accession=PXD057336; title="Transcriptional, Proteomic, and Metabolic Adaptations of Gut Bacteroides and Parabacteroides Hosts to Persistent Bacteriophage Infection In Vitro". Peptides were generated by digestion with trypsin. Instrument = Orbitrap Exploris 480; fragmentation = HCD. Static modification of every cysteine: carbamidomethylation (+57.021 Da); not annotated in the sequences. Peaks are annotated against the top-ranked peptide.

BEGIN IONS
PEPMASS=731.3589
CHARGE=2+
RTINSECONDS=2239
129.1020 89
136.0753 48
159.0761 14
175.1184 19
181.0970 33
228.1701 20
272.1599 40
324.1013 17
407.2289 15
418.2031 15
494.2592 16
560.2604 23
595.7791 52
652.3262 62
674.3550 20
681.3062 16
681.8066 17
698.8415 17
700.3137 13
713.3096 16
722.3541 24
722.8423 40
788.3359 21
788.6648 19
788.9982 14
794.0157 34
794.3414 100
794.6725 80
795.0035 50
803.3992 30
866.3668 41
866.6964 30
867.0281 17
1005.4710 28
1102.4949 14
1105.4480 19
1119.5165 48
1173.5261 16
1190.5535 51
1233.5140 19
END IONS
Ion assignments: 175.12 [y1], 418.20 [y3], 674.36 [y5], 803.40 [y6], 1005.47 [y7], 1119.52 [y8], 560.26 [y8 2+], 1190.55 [y9], 595.78 [y9 2+], 652.33 [y10 2+], 159.08 [b2], 272.16 [b3], 1102.49 [y8-NH3], 1173.53 [y9-NH3], 722.35 [parent-H2O 2+], 722.84 [parent-NH3 2+]
Peptide matches:
1. SAIANW(+15.99)EQKNER: 0.90
Modifications: oxidation on W6
Elemental formula: C61H96N20O22
Precursor error: +1.7 ppm
Intensity explained: 40%
Cleavages seen: 8 of 11
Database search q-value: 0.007
Neutral mass: 1460.703 Da
Residues the ladder does not order: S1-A2, Q8-K9, N10-E11